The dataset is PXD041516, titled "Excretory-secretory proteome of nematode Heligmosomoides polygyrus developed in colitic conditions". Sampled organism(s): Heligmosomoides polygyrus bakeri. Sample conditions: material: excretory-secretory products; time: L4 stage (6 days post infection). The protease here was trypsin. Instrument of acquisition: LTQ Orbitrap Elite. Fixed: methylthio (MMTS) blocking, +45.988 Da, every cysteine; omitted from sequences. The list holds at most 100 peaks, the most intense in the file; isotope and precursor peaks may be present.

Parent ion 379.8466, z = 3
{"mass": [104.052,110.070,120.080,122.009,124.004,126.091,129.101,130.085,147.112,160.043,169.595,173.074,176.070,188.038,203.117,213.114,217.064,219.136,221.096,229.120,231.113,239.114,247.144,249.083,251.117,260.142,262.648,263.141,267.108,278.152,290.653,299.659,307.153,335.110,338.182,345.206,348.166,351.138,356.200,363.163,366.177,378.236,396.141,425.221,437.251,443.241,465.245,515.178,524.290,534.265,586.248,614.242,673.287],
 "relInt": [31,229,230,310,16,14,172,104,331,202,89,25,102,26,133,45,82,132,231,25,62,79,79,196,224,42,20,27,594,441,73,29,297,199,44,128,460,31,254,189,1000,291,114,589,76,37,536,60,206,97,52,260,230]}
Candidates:
* HEVVCVFMK - 0.99
Calculated mass: 1136.5181 Da
Precursor error: -0.1 ppm
Matched intensity: 63%
Bond coverage: 7 of 8
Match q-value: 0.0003
Species: Heligmosomoides polygyrus
Explained peaks: immonium M 104.05, immonium H 110.07, immonium F 120.08, y1-H2O 129.10, y1-NH3 130.09, y1 147.11, y3++ 213.11, internal EV 229.12, a2 239.11, internal VF 247.14, y2-H2O 260.14, y4++ 262.65, b2 267.11, y2 278.15, a3 338.18, b3-H2O 348.17, b3 366.18, internal CVF 396.14, y3 425.22, a4 437.25, b4 465.25, y4 524.29, a5 586.25, b5 614.24, y5 673.29